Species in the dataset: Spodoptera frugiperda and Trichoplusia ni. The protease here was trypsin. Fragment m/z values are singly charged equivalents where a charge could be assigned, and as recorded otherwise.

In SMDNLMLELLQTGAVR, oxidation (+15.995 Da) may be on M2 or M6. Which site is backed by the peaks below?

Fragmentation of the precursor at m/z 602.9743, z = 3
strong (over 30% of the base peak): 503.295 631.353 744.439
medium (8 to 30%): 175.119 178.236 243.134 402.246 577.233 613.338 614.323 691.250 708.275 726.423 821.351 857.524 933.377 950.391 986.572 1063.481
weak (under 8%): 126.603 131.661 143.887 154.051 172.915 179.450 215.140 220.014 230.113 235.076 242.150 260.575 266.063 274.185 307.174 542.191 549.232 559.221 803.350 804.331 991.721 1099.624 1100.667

The site is M2, that is, SM(ox)DNLMLELLQTGAVR. A modification at M2 accounts for b2 at 235.076 and b5 at 577.233, whereas one at M6 does not.

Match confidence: 99%
Explained peaks: {"175.119": "y1", "215.140": "internal LE-CO", "230.113": "internal QT", "235.076": "b2", "242.150": "internal LQ", "243.134": "internal LE", "274.185": "y2", "307.174": "y6-H2O^2", "402.246": "y4", "503.295": "y5", "549.232": "a5", "559.221": "b5-H2O", "577.233": "b5", "613.338": "y6-H2O", "614.323": "y6-NH3", "631.353": "y6", "691.250": "b6-NH3", "708.275": "b6", "726.423": "y7-H2O", "744.439": "y7", "803.350": "b7-H2O", "804.331": "b7-NH3", "821.351": "b7", "857.524": "y8", "933.377": "b8-NH3", "950.391": "b8", "986.572": "y9", "1063.481": "b9"}